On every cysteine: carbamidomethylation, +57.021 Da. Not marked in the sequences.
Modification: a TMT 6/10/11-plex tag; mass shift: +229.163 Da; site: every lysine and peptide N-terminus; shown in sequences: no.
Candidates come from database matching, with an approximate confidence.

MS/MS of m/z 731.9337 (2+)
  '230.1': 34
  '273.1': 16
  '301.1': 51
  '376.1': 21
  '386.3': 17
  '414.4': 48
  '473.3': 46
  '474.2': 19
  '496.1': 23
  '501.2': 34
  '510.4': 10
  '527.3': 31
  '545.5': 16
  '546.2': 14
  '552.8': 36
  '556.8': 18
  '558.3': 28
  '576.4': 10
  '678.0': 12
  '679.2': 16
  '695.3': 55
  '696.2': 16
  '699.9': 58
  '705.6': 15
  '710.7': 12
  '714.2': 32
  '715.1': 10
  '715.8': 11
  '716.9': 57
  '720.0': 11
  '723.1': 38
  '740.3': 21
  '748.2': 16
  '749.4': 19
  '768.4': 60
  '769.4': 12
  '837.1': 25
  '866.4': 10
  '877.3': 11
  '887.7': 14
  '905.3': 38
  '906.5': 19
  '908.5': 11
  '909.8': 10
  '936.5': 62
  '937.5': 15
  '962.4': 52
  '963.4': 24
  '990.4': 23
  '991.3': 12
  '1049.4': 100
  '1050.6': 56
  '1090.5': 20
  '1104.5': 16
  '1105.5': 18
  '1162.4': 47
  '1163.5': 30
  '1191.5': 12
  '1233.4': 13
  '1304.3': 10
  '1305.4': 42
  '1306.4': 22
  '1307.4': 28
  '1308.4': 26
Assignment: AISGPLPAPASPR
Reliability: 99%
Modifications: only the fixed ones; Theoretical neutral mass: 1461.8507 Da; Precursor error: +1.5 ppm; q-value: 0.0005; From protein: WAS/WASL-interacting protein family member 3 (Wipf3, P0C7L0); Residues: 151-163; Species: Mus musculus; Observed mass: 1461.853 Da; Order taken from the database: P5-L6, P7-A8, P9-A10, P12-R13
Peaks accounted for:
  '230.1': 34 unassigned
  '273.1': 16 a1
  '301.1': 51 b1
  '376.1': 21 unassigned
  '386.3': 17 a2
  '414.4': 48 b2
  '473.3': 46 a3
  '474.2': 19 unassigned
  '496.1': 23 unassigned
  '501.2': 34 b3
  '510.4': 10 unassigned
  '527.3': 31 y5
  '545.5': 16 unassigned
  '546.2': 14 unassigned
  '552.8': 36 unassigned
  '556.8': 18 unassigned
  '558.3': 28 b4
  '576.4': 10 unassigned
  '678.0': 12 unassigned
  '679.2': 16 unassigned
  '695.3': 55 y7
  '696.2': 16 y7 isotope
  '699.9': 58 unassigned
  '705.6': 15 unassigned
  '710.7': 12 unassigned
  '714.2': 32 unassigned
  '715.1': 10 unassigned
  '715.8': 11 unassigned
  '716.9': 57 unassigned
  '720.0': 11 unassigned
  '723.1': 38 parent-H2O++
  '740.3': 21 unassigned
  '748.2': 16 unassigned
  '749.4': 19 unassigned
  '768.4': 60 b6
  '769.4': 12 b6 isotope
  '837.1': 25 unassigned
  '866.4': 10 unassigned
  '877.3': 11 unassigned
  '887.7': 14 unassigned
  '905.3': 38 y9
  '906.5': 19 y9 isotope
  '908.5': 11 unassigned
  '909.8': 10 unassigned
  '936.5': 62 b8
  '937.5': 15 b8 isotope
  '962.4': 52 y10
  '963.4': 24 y10 isotope
  '990.4': 23 unassigned
  '991.3': 12 unassigned
  '1049.4': 100 y11
  '1050.6': 56 y11 isotope
  '1090.5': 20 unassigned
  '1104.5': 16 b10
  '1105.5': 18 unassigned
  '1162.4': 47 y12
  '1163.5': 30 y12 isotope
  '1191.5': 12 b11
  '1233.4': 13 unassigned
  '1304.3': 10 unassigned
  '1305.4': 42 unassigned
  '1306.4': 22 unassigned
  '1307.4': 28 unassigned
  '1308.4': 26 unassigned

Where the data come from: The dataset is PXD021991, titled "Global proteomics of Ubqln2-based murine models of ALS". The study's record names Homo sapiens and Mus musculus. The sample was digested using trypsin. Fragmentation was done with CID. MS2 resolution: low (0.5 m/z tolerance).